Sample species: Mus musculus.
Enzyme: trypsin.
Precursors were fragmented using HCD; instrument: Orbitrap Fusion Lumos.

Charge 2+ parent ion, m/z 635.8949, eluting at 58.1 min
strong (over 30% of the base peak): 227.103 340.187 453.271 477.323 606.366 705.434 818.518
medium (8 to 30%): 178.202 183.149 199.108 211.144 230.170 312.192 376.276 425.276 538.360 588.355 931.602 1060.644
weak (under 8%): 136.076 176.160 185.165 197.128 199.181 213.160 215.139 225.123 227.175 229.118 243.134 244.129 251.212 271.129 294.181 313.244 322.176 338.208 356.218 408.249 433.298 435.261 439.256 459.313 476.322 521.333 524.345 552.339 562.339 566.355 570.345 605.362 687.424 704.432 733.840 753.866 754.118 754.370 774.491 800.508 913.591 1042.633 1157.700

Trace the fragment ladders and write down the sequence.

Precursor: m/z 635.8949; charge: 2+; neutral mass: 1269.775 Da.

The y ladder begins at 19.018 (water plus a proton) and is read from the C-terminus:
y1 376.276: +357.258 = K(+229.16)
y2 477.323: +101.047 = T
y3 606.366: +129.043 = E
y4 705.434: +99.068 = V
y5 818.518: +113.084 = L/I
y6 931.602: +113.084 = L/I
y7 1060.644: +129.042 = E
y8 1157.700: +97.056 = P
Spacing between the final y ion and MH+: 113.08 = L/I

b ladder from the N-terminus, baseline proton = 1.007:
b2 211.144: +210.137 = a gap, perhaps L/I + P
b3 340.187: +129.043 = E
b4 453.271: +113.084 = L/I
b5 566.355: +113.084 = L/I

The matched peptide reads LPEILVETK[TMT6plex] and has a calculated mass of 1269.775 Da. Note that the steps do not separate L from I.

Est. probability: 99%
Peak assignments:
376.276,y1
477.323,y2
606.366,y3
705.434,y4
818.518,y5
931.602,y6
1060.644,y7
1157.700,y8
211.144,b2
340.187,b3
453.271,b4
566.355,b5
459.313,y2-H2O
588.355,y3-H2O
687.424,y4-H2O
800.508,y5-H2O
913.591,y6-H2O
1042.633,y7-H2O
570.345,y8-H2O 2+
322.176,b3-H2O
435.261,b4-H2O
183.149,a2
312.192,a3
425.276,a4
538.360,a5
185.165,internal LV-CO
199.108,internal PE-CO
199.181,internal IL-CO
213.160,internal LV
215.139,internal EI-CO
225.123,internal EI-H2O
227.103,internal PE
227.175,internal IL
229.118,internal VE
243.134,internal EI
338.208,internal EIL-H2O
356.218,internal EIL
552.339,internal PEILV
230.170,intact tag